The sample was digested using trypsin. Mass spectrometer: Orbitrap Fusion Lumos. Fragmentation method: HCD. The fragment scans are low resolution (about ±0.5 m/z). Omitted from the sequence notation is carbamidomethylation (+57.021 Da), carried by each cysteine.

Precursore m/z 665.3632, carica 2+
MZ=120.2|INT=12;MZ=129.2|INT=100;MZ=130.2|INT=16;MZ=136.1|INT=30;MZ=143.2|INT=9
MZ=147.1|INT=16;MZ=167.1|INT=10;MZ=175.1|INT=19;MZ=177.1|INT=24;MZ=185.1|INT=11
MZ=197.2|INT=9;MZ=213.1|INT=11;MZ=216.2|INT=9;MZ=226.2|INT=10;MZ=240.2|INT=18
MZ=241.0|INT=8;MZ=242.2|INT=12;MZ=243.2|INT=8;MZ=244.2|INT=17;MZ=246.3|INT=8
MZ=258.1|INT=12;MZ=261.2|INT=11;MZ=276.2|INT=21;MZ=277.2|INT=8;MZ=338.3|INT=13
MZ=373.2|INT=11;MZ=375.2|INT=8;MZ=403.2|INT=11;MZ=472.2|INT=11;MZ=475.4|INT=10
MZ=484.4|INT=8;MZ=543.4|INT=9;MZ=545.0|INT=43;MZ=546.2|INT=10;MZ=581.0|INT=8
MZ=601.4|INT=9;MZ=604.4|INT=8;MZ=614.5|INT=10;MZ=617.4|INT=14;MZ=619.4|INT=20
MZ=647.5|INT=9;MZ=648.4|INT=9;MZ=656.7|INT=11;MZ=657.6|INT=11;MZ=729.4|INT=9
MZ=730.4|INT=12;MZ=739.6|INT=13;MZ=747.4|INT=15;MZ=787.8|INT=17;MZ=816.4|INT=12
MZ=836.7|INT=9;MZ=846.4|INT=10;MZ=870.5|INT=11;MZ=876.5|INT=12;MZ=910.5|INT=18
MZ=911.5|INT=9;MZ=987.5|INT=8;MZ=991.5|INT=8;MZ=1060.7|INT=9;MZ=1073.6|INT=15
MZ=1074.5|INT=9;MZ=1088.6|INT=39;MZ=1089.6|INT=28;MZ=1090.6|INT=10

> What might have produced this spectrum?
{"KIPDCVAATLNK": "99%"}

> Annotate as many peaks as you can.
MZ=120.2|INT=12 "none";MZ=129.2|INT=100 "y1-H2O";MZ=130.2|INT=16 "none";MZ=136.1|INT=30 "none";MZ=143.2|INT=9 "none"
MZ=147.1|INT=16 "y1";MZ=167.1|INT=10 "none";MZ=175.1|INT=19 "none";MZ=177.1|INT=24 "none";MZ=185.1|INT=11 "none"
MZ=197.2|INT=9 "none";MZ=213.1|INT=11 "none";MZ=216.2|INT=9 "none";MZ=226.2|INT=10 "none";MZ=240.2|INT=18 "none"
MZ=241.0|INT=8 "none";MZ=242.2|INT=12 "b2";MZ=243.2|INT=8 "none";MZ=244.2|INT=17 "y2-NH3";MZ=246.3|INT=8 "none"
MZ=258.1|INT=12 "none";MZ=261.2|INT=11 "y2";MZ=276.2|INT=21 "none";MZ=277.2|INT=8 "none";MZ=338.3|INT=13 "none"
MZ=373.2|INT=11 "none";MZ=375.2|INT=8 "none";MZ=403.2|INT=11 "none";MZ=472.2|INT=11 "none";MZ=475.4|INT=10 "y4"
MZ=484.4|INT=8 "none";MZ=543.4|INT=9 "none";MZ=545.0|INT=43 "y10++";MZ=546.2|INT=10 "none";MZ=581.0|INT=8 "none"
MZ=601.4|INT=9 "y11++";MZ=604.4|INT=8 "none";MZ=614.5|INT=10 "b5";MZ=617.4|INT=14 "y6";MZ=619.4|INT=20 "none"
MZ=647.5|INT=9 "none";MZ=648.4|INT=9 "none";MZ=656.7|INT=11 "p-H2O++";MZ=657.6|INT=11 "none";MZ=729.4|INT=9 "none"
MZ=730.4|INT=12 "none";MZ=739.6|INT=13 "none";MZ=747.4|INT=15 "none";MZ=787.8|INT=17 "none";MZ=816.4|INT=12 "none"
MZ=836.7|INT=9 "none";MZ=846.4|INT=10 "none";MZ=870.5|INT=11 "none";MZ=876.5|INT=12 "y8";MZ=910.5|INT=18 "none"
MZ=911.5|INT=9 "none";MZ=987.5|INT=8 "none";MZ=991.5|INT=8 "y9";MZ=1060.7|INT=9 "none";MZ=1073.6|INT=15 "none"
MZ=1074.5|INT=9 "none";MZ=1088.6|INT=39 "y10";MZ=1089.6|INT=28 "y10 M+1";MZ=1090.6|INT=10 "none"

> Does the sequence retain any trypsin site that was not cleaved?
The missed-cleavage count is 1, with no cut after K1.

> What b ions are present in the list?
b2 and b5.

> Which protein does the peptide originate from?
Sushi, von Willebrand factor type A, EGF and pentraxin domain-containing protein 1-like (A0A913XCR5), residues 697 to 708.